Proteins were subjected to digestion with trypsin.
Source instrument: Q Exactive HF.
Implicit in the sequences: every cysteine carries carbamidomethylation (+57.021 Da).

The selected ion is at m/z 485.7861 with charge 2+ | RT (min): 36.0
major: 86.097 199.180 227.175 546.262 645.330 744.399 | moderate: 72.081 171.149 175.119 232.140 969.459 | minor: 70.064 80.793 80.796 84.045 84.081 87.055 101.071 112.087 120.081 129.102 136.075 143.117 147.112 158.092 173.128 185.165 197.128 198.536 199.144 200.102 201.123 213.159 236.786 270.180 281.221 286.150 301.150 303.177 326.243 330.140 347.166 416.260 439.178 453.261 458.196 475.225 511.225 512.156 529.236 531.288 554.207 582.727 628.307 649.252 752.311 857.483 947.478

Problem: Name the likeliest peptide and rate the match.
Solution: LLVVAQDGR
P(correct): 0.99

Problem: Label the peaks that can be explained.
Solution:
ion	m/z
y1	175.119
y2	232.140
y3	347.166
y4	475.225
y5	546.262
y6	645.330
y7	744.399
y8	857.483
b2	227.175
b3	326.243
y1-17	158.092
y3-17	330.140
y4-17	458.196
y5-17	529.236
y6-17	628.307
a2	199.180
int. VV-28	171.149
int. LV-28	185.165
int. VV	199.144
int. AQ	200.102
int. LV	213.159
int. VVA	270.180
imm. V	72.081
imm. Q-17	84.045
imm. L/I	86.097
imm. Q	101.071
imm. R-17	112.087

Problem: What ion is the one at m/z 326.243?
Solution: m/z: 326.243 | Ion: b3 | Description: the first 3 residues (LLV), charge 1+

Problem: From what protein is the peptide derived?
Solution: 1,4-alpha-glucan branching enzyme (A0A3Q0KJC9), residues 130 to 138 (other genes whose proteins hold it: 1).